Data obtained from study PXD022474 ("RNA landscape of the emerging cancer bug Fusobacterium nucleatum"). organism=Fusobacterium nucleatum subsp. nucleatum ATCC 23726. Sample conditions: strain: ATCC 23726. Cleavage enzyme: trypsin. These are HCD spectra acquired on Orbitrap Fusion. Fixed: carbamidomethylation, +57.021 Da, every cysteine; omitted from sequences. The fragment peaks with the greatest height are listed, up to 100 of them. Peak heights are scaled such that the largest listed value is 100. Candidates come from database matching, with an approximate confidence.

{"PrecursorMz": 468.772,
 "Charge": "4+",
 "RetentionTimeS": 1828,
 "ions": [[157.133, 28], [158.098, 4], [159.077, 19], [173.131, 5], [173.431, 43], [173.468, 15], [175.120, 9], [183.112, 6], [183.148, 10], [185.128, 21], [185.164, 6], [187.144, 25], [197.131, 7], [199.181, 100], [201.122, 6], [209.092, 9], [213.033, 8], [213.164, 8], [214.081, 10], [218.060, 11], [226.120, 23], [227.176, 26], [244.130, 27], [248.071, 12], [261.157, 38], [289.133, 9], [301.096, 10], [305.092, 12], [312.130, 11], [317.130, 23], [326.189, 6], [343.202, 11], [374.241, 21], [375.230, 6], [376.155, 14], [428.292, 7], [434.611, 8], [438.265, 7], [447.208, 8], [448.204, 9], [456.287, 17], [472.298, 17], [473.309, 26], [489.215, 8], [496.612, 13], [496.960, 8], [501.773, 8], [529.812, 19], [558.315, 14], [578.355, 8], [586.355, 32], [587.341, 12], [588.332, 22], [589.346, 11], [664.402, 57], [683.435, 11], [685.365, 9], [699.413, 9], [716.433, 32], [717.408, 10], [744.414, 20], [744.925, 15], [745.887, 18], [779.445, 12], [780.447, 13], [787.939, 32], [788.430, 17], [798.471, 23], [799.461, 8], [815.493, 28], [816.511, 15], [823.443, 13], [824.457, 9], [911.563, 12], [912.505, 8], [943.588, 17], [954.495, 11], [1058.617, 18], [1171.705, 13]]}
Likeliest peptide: ILASCGVLDKVKDVLNK - 0.99
Calculated mass: 1871.0550 Da
Share of listed intensity explained: 58%
Cleavages seen: 13 of 16
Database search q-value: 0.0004
From protein: Alcohol dehydrogenase, iron-dependent (HMPREF0397_0443, D5RB58)
Position in protein: 39-55
Protein's organism: Fusobacterium nucleatum
Precursor neutral mass: 1871.059 Da
Peaks accounted for:
int LA-CO 157.13
int AS 159.08
int LA 185.13
a2 199.18
int CG 218.06
b2 227.18
y2-NH3 244.13
int SC 248.07
y2 261.16
int SCG 305.09
int CGV 317.13
y3 374.24
y4-NH3 456.29
y8++ 472.30
y4 473.31
y13+++ 496.61
y9++ 529.81
y10++ 586.36
y5 588.33
y12++ 664.40
y6-NH3 699.41
y6 716.43
y13++ 744.41
y14++ 787.94
y7-NH3 798.47
y7 815.49
y15++ 823.44
y8 943.59
y9 1058.62
y10 1171.71